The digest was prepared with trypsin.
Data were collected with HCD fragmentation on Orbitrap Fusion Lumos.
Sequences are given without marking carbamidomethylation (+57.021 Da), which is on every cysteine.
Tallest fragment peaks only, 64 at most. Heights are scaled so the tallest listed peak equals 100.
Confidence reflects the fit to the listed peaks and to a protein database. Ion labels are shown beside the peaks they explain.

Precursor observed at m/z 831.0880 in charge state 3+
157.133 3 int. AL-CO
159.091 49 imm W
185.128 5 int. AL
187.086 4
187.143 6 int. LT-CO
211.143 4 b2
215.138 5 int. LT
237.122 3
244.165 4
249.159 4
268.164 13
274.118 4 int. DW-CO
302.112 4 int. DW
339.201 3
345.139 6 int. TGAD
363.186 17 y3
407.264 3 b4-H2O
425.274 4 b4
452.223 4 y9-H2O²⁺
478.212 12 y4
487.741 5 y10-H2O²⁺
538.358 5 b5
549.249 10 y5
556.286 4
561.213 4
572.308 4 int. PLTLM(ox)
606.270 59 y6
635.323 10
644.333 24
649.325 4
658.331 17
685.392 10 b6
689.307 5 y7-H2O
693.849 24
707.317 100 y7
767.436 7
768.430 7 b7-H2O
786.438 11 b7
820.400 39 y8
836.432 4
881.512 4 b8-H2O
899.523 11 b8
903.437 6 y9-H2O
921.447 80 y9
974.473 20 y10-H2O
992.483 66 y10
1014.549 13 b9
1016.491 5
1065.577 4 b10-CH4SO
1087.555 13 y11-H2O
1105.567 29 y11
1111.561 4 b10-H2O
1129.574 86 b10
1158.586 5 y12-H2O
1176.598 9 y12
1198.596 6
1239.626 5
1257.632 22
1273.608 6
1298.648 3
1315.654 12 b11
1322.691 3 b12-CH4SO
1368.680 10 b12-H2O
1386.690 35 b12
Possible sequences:
  LPLTLM(ox)TLDDWALATITGADSEK, probability 98%
Modifications: oxidation on M6
Molecular formula: C110H179N25O38S
Monoisotopic mass: 2490.2564 Da
Bond coverage: 18 of 22